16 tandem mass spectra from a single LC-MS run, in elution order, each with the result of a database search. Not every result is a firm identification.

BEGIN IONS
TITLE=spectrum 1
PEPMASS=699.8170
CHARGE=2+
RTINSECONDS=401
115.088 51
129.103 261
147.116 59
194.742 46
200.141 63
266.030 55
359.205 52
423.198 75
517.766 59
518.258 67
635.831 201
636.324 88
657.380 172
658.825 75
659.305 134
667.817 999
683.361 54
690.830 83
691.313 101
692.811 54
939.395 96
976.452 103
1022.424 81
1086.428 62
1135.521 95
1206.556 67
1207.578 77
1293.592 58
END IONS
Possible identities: {"KALM(+15.99)ETNGDM(+15.99)EK": "90%"}
Labelled peaks:
129.103: y1-18
976.452: b9
691.313: precursor-17(2+)
939.395: y8
690.830: precursor-18(2+)
1022.424: y9-64
423.198: y3
1206.556: y11-64
200.141: b2
1086.428: y9
147.116: y1

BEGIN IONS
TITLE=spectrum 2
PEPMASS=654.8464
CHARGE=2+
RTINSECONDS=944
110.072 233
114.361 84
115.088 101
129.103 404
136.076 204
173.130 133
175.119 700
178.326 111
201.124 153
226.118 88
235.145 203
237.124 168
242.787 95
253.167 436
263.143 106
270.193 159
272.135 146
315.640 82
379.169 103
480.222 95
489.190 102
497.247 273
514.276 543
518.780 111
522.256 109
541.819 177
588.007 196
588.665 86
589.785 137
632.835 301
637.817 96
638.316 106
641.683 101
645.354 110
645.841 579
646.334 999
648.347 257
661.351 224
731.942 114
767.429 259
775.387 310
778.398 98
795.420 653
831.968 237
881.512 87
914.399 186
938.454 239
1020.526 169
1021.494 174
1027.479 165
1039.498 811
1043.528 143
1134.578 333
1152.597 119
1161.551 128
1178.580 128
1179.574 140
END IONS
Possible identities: {"IRTYNFPQNR": "99%"}
Labelled peaks:
646.334: precursor-17(2+)
1039.498: y8
175.119: y1
795.420: b6
645.841: precursor-18(2+)
514.276: y4
253.167: b2-17
1134.578: b9
775.387: y6
497.247: y4-17
648.347: b5
938.454: y7
661.351: y5
136.076: immonium Y
1021.494: y8-18
1020.526: b8
270.193: b2
272.135: y2-17
1179.574: y9-17 M+1
589.785: y9-17(2+)
1178.580: y9-17
778.398: b6-17
226.118: internal-PQ

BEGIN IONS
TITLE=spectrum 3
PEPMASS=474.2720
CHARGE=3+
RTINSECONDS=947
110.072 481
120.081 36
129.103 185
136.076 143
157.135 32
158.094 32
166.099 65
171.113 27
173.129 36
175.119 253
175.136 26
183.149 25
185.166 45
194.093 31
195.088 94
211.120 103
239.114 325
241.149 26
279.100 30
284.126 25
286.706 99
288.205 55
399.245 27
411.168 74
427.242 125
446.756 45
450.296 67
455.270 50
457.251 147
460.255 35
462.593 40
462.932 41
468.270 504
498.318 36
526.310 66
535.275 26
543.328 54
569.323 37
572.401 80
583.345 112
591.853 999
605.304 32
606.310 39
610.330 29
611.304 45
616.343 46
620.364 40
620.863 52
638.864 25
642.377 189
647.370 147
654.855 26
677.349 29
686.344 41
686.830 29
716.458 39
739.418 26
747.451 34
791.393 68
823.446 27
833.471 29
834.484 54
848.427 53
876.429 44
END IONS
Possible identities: {"HTPGELVDKLRR": "98%"}
Labelled peaks:
591.853: y10(2+)
468.270: precursor-18(3+)
110.072: immonium H
239.114: b2
175.119: y1
642.377: y11(2+)
583.345: y10-17(2+)
211.120: a2
286.706: y4(2+)
572.401: y4
450.296: y7(2+)
543.328: y9(2+)
611.304: internal-PGELVD
158.094: y1-17
284.126: internal-PGE

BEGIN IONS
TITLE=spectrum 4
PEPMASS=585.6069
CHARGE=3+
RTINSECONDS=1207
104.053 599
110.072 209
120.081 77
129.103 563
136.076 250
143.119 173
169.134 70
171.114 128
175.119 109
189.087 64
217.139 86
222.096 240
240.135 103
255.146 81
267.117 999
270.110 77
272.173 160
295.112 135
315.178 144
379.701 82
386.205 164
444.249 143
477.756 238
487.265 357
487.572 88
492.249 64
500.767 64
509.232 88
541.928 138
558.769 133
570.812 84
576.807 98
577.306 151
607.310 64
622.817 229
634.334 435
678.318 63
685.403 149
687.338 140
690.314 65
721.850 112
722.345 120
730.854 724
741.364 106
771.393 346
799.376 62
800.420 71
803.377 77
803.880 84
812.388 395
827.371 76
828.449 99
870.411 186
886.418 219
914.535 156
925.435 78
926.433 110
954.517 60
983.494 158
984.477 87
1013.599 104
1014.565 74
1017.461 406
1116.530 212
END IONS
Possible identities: {"MYSEKVMDHFTNPR": "99%"}
Labelled peaks:
267.117: a2
730.854: y12(2+)
104.053: immonium M
634.334: y5
1017.461: y8
812.388: y13(2+)
487.265: y4
771.393: y6
136.076: immonium Y
622.817: y10(2+)
886.418: y7
1116.530: y9
110.072: immonium H
386.205: y6(2+)
272.173: y2
444.249: internal-SEKV
687.338: y11(2+)
541.928: y13(3+)
295.112: b2
558.769: y9(2+)
722.345: y12-17(2+)
721.850: y12-18(2+)
175.119: y1
509.232: y8(2+)
487.572: y12(3+)
803.880: y13-17(2+)
255.146: y2-17
120.081: immonium F
803.377: y13-18(2+)

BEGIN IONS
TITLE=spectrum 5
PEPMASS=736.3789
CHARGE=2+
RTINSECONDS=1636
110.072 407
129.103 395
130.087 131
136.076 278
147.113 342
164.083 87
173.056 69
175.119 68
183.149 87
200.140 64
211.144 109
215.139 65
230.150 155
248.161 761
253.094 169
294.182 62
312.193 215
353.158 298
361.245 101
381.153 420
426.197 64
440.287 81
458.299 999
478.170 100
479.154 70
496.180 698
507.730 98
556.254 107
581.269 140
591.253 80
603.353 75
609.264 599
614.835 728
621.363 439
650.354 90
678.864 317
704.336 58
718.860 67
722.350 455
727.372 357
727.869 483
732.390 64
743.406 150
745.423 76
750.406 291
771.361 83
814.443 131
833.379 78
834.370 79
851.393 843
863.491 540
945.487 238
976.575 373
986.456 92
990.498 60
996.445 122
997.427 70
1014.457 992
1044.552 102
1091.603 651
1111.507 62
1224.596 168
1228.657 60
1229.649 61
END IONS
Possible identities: {"ELGQVMAGPDIVSR": "90%"}
Labelled peaks:
727.869: precursor-17(2+)
727.372: precursor-18(2+)
945.487: y9
743.406: y7
814.443: y8
1044.552: y10
175.119: y1
215.139: a2

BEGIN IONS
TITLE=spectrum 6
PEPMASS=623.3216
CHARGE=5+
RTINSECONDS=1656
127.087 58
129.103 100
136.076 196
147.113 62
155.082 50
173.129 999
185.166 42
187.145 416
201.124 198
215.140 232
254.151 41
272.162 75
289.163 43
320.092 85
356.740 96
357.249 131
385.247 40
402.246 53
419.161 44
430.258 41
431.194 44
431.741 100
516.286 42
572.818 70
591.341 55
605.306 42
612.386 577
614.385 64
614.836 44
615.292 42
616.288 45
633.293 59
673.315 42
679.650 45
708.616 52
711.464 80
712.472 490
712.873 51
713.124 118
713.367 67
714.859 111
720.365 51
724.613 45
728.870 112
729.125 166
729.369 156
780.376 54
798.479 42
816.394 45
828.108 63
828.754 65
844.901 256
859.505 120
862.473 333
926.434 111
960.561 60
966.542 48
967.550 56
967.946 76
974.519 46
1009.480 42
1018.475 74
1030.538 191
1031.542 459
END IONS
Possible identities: {"SLGPFEPHRLHLDEMEYTTM(+15.99)PQVLKK": "60%"}
Labelled peaks:
173.129: a2
712.472: y6
201.124: b2
136.076: immonium Y
859.505: y7
129.103: y1-18
356.740: y6(2+)
147.113: y1
960.561: y8
431.194: internal-GPFE
430.258: y7(2+)

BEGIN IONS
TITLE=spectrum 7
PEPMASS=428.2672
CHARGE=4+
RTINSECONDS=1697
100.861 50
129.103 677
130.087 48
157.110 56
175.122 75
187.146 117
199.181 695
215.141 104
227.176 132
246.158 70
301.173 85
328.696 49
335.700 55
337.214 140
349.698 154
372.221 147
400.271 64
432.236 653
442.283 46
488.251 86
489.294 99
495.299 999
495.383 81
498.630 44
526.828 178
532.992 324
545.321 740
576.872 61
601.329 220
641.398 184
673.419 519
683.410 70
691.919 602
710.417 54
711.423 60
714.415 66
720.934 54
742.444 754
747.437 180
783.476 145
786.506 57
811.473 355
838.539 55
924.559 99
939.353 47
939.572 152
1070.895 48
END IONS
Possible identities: {"IITTERLPIKIWAR": "99%"}
Labelled peaks:
495.299: y12(3+)
742.444: y12(2+)
545.321: y4
199.181: a2
432.236: y3
691.919: y11(2+)
673.419: y5
532.992: y13(3+)
641.398: y10(2+)
337.214: y5(2+)
227.176: b2
187.146: internal-IT-28
215.141: internal-IT
924.559: b8
488.251: internal-TTER
175.122: y1
246.158: y2
683.410: y11-17(2+)
714.415: b6
576.872: y9(2+)
786.506: y6
157.110: y1-18
328.696: y5-17(2+)
442.283: y7(2+)

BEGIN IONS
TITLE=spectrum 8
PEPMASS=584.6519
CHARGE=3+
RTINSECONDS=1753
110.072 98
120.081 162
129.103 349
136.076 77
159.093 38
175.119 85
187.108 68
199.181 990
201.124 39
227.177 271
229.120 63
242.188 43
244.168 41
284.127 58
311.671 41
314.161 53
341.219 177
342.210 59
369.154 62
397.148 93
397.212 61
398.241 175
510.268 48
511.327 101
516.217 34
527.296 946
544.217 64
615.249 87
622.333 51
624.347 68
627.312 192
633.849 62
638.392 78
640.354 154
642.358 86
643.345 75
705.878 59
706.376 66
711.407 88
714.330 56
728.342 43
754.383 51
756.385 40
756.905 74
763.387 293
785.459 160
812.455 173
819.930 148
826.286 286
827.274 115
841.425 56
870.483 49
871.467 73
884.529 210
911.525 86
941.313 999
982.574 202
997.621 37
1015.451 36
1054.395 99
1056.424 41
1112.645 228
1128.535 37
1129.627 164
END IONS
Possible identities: {"LLDSGHFAVTAEIGPPK": "99%"}
Labelled peaks:
199.181: a2
129.103: y1-18
763.387: y15(2+)
227.177: b2
982.574: y10
341.219: y3
398.241: y4
812.455: y8
1129.627: y11
120.081: immonium F
819.930: y16(2+)
511.327: y5
110.072: immonium H
397.148: internal-DSGH
711.407: y7
911.525: y9
706.376: b14(2+)
633.849: y12(2+)
397.212: internal-EIGP
705.878: y14(2+)
841.425: b8
754.383: y15-18(2+)
244.168: y2

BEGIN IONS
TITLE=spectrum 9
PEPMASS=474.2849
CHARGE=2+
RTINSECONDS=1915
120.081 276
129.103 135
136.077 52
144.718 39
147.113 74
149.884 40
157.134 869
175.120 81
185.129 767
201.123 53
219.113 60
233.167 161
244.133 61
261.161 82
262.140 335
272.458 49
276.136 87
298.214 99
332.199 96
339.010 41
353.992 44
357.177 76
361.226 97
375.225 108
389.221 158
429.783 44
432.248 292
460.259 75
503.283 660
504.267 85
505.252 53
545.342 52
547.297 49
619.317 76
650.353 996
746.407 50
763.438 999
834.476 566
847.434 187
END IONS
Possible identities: {"LALFAGIDK": "99%"}
Labelled peaks:
763.438: y7
650.353: y6
157.134: a2
185.129: b2
503.283: y5
834.476: y8
262.140: y2
432.248: y4
120.081: immonium F
233.167: internal-LF-28
389.221: internal-LFAG
129.103: y1-18
375.225: y3
298.214: b3
332.199: internal-ALF
276.136: internal-FAG
261.161: internal-LF
357.177: internal-AGID
147.113: y1
244.133: y2-18
219.113: internal-FA
746.407: y7-17

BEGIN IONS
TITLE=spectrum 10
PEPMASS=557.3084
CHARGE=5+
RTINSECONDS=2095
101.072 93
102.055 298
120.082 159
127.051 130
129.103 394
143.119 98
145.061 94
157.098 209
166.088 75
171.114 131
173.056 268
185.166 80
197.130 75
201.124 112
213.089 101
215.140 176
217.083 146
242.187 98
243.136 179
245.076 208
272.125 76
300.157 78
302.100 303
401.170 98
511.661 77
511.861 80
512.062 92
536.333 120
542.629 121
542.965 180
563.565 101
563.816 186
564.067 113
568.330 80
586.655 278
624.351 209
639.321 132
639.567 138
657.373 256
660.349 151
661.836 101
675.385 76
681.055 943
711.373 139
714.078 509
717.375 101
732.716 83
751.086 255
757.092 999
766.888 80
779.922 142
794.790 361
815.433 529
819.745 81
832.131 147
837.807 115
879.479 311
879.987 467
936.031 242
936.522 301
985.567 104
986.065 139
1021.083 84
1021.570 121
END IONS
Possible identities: {"VGDEIEVAVIKAEDNEGRLILSKER": "99%"}
Labelled peaks:
757.092: y20(3+)
681.055: y18(3+)
815.433: y14(2+)
714.078: y19(3+)
879.987: y15(2+) M+1
129.103: a2
794.790: y21(3+)
879.479: y15(2+)
302.100: internal-GDE
102.055: immonium E
586.655: y15(3+)
173.056: internal-GD
657.373: y17(3+)
936.031: y16(2+)
157.098: b2
624.351: y16(3+)
245.076: internal-DE
243.136: internal-EI
215.140: internal-EI-28
217.083: internal-DE-28
779.922: y13(2+)
986.065: y17(2+) M+1
171.114: internal-VA
536.333: y9(2+)
837.807: y22(3+)
201.124: internal-LS
985.567: y17(2+)
242.187: internal-IK
401.170: b4
143.119: internal-VA-28
145.061: internal-GD-28
1021.083: y18(2+)
568.330: b11-18(2+)
300.157: internal-EVA
272.125: b3

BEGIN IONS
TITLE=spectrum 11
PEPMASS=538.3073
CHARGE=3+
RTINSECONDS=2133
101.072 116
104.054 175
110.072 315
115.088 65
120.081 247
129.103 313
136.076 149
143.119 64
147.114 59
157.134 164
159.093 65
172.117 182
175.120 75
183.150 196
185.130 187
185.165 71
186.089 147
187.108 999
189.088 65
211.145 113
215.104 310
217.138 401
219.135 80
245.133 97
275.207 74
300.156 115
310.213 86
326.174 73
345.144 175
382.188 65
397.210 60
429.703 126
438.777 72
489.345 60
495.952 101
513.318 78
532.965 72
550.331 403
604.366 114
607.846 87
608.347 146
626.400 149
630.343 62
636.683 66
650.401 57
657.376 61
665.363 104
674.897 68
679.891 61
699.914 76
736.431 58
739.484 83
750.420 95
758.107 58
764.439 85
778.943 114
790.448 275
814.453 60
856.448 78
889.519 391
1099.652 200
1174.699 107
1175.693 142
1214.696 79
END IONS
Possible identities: {"DVLADPIVWDTLKK": "99%"}
Labelled peaks:
187.108: a2
550.331: y9(2+)
889.519: y7
129.103: y1-18
215.104: b2
790.448: y6
1099.652: y9
300.156: internal-LAD
604.366: y5
607.846: y10(2+)
310.213: internal-PIV
1214.696: y10
699.914: y12(2+)
275.207: y2
326.174: internal-DPI
159.093: immonium W
489.345: y4
397.210: internal-LADP
147.114: y1

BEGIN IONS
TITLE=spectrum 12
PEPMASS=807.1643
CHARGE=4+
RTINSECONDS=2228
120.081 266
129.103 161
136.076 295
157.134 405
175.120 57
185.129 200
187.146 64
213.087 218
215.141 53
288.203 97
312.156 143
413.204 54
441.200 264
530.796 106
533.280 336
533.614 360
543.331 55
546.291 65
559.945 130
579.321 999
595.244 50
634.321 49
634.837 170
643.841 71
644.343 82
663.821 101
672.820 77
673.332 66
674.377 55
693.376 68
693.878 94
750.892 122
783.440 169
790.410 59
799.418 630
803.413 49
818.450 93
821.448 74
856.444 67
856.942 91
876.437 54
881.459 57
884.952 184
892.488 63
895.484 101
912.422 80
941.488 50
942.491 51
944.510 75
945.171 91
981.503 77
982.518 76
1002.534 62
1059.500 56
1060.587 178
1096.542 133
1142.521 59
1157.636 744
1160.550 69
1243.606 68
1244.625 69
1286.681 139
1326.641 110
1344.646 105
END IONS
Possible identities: {"ALYGADKVYDFTLGNPDVEPPAAFKEELR": "99%"}
Labelled peaks:
579.321: y10(2+)
1157.636: y10
799.418: y14(2+)
157.134: a2
533.614: y14(3+) M+1
533.280: y14(3+)
136.076: immonium Y
120.081: immonium F
441.200: internal-PDVE
213.087: internal-PD
185.129: b2
884.952: y16(2+)
1060.587: y9
634.837: y11-18(2+)
312.156: internal-PDV
1286.681: y11
1096.542: b10
750.892: y13(2+)
1326.641: b12-18
530.796: y9(2+)
1344.646: b12
663.821: b12-18(2+)
288.203: y2
693.878: y12(2+) M+1
818.450: b8
856.942: y15(2+) M+1
644.343: internal-PAAFKE
912.422: b17-17(2+)
672.820: b12(2+)
981.503: b9
821.448: y6
643.841: y11(2+)
693.376: y12(2+)
1243.606: b11
856.444: y15(2+)
546.291: y4
187.146: internal-TL-28
892.488: y7
790.410: y14-18(2+)
175.120: y1
674.377: y5
876.437: y16-17(2+)
215.141: internal-TL
941.488: y17(2+)
803.413: y21(3+)

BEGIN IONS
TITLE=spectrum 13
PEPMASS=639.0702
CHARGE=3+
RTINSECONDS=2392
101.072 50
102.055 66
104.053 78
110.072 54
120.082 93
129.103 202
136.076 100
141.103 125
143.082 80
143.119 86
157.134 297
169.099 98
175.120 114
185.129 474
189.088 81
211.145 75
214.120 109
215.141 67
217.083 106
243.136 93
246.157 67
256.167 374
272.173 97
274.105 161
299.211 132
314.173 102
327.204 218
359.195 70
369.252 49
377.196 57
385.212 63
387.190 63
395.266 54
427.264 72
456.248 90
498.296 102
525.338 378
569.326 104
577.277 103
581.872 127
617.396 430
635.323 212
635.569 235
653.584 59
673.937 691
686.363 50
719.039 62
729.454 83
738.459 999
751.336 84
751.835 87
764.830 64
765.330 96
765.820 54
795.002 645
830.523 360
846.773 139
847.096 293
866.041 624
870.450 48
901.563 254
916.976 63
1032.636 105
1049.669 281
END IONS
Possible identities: {"IAAALELALPVVVINRPR": "99%"}
Labelled peaks:
738.459: y13(2+)
673.937: y12(2+)
795.002: y14(2+)
866.041: y16(2+)
185.129: b2
617.396: y11(2+)
525.338: y9(2+)
256.167: b3
830.523: y15(2+)
157.134: a2
1049.669: y9
901.563: y17(2+)
327.204: b4
299.211: a4
581.872: y10(2+)
175.120: y1
214.120: internal-AAA
1032.636: y9-17
569.326: b6
314.173: internal-ALE
272.173: y2
243.136: internal-LE
729.454: y13-18(2+)
143.082: internal-AA
211.145: internal-LP
215.141: internal-LE-28
102.055: immonium E
385.212: internal-AALE
395.266: internal-LALP

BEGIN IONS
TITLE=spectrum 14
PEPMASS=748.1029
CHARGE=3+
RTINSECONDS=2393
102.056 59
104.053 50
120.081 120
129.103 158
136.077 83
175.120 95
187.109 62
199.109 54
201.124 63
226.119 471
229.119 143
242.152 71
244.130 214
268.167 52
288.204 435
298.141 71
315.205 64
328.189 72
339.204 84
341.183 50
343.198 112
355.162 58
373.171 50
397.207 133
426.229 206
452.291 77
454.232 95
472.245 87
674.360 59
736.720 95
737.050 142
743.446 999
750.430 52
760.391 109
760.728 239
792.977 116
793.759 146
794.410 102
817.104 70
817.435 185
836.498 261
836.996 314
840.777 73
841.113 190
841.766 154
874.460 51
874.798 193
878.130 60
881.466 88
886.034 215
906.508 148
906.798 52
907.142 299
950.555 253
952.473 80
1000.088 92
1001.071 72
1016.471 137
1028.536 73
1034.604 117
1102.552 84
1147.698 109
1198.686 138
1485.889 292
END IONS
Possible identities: {"GSVVEVSVPAGLLKYQIVDIR": "99%"}
Labelled peaks:
743.446: y6
226.119: b3-18
288.204: y2
836.996: y15(2+) M+1
1485.889: y13
836.498: y15(2+)
950.555: y17(2+)
886.034: y16(2+)
244.130: b3
906.508: y7
229.119: internal-VE
1034.604: y8
792.977: y14(2+)
343.198: b4
1147.698: y9
175.120: y1
454.232: b5-18
1000.088: y18(2+)
472.245: b5
339.204: internal-PAGL
136.077: immonium Y
452.291: internal-PAGLL
328.189: internal-VVE
242.152: internal-QI
315.205: a4
201.124: internal-VE-28
187.109: internal-SV
102.056: immonium E
750.430: b15(2+)
268.167: internal-VPA

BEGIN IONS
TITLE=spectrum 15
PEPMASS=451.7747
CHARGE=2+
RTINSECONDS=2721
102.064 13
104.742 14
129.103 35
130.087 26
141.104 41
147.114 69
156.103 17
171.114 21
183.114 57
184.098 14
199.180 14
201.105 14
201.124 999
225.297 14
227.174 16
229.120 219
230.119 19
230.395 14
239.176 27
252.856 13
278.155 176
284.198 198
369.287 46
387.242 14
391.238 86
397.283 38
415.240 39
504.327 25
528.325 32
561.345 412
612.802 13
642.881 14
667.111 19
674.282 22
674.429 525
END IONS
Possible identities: {"DLLGLLMK": "99%"}
Labelled peaks:
201.124: a2
674.429: y6
561.345: y5
229.120: b2
284.198: internal-LLG
278.155: y2
391.238: y3
147.114: y1
415.240: internal-GLLM
397.283: internal-LLGL
129.103: y1-18
130.087: y1-17
504.327: y4
171.114: internal-LG

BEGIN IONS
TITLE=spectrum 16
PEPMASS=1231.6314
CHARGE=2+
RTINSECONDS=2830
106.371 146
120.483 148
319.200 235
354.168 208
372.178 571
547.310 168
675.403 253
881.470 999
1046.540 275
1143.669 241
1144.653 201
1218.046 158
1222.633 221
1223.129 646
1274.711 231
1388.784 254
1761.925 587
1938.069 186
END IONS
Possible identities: {"EIELTDPFENMGAQLVKEVATK": "90%"}
Labelled peaks:
881.470: y16(2+)
1223.129: precursor-17(2+)
1761.925: y16
372.178: b3
675.403: y6
1143.669: y11
319.200: y3
1274.711: y12
1222.633: precursor-18(2+)
354.168: b3-18
547.310: y5

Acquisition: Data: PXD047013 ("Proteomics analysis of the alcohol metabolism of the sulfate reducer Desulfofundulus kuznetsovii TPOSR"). Source species: Desulfofundulus sp. TPOSR. Conditions of this sample: strain: TPOSR (DSM 110707); genome: GCF_011393055.1; material: cells; treatment: lactate (20 mM) as electron donor; time: mid-exponential phase. Enzyme: trypsin. The measurements used Orbitrap Exploris 480 as the mass spectrometer and HCD for fragmentation.